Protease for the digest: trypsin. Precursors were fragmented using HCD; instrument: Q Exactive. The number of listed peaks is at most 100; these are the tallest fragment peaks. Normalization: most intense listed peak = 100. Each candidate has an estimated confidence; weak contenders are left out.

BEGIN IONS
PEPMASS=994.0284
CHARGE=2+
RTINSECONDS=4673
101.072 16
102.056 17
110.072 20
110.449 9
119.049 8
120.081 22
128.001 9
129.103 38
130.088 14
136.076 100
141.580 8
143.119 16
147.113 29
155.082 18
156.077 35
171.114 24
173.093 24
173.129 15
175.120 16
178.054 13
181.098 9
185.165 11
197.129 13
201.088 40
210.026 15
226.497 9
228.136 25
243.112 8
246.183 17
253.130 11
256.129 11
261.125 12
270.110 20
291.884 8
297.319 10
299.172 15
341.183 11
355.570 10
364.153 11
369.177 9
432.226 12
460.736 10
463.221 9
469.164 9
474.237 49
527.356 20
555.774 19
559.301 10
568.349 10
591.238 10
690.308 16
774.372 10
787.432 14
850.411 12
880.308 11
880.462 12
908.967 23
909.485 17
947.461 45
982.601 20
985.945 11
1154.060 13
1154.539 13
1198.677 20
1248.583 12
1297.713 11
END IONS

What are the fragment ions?
y(1) +K 147.113 | y(2) +V 246.183 | y(5) +PLA 527.356 | y(9) 982.601 | y(11) +TD 1198.677 | y(14)++ +FEV 787.432 | y(16)++ +AD 880.462 | y(17)++ +G 908.967 | b(2) +AV 171.114 | b(3) +G 228.136 | b(4) +A 299.172 | b(7) +DFE 690.308 | y(1)-H2O 129.103 | y(1)-NH3 130.088 | a(2) 143.119 | immonium E 102.056 | immonium F 120.081

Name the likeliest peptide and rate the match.
AVGADFEVTDGERLPLAVK
How sure: confident, 99%

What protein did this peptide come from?
Coatomer subunit beta' (Mp_3g04060, A0AAF6AX93), residues 329 to 347; it is shared, with other genes numbering 1.

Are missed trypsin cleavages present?
Yes, 1: after R13.

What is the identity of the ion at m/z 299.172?
That's b(4) at m/z 299.172, in other words the first 4 residues (AVGA), charge 1+.